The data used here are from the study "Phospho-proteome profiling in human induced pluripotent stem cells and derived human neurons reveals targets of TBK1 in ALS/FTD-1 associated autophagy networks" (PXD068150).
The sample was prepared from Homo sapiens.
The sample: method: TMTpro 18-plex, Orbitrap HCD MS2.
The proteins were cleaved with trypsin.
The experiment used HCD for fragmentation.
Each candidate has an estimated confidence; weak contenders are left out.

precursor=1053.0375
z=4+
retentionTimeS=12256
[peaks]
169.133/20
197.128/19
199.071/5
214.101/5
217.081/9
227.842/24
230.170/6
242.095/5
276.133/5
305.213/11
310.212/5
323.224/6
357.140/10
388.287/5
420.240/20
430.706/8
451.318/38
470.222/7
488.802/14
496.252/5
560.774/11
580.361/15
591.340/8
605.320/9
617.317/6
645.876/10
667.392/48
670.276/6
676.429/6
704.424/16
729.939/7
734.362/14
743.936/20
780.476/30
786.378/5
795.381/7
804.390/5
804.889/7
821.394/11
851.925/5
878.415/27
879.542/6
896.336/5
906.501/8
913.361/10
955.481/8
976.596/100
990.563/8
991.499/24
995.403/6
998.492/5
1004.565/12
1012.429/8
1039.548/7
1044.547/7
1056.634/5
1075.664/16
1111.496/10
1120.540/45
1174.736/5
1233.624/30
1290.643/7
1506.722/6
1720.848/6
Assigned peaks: y1 = 451.318; y2 = 580.361; y3 = 667.392; y4 = 780.476; y5 = 879.542; y6 = 976.596; y6++ = 488.802; y7 = 1075.664; y8 = 1174.736; int(FGA) = 276.133; int(PVL) = 310.212; tag ion = 305.213
Peptide candidates:
- (+304.21)-NGQESGLEIGTDTIQFGAPASNGNENEVVPVLSEK(+304.21) (0.60)
Neutral mass: 4208.121 Da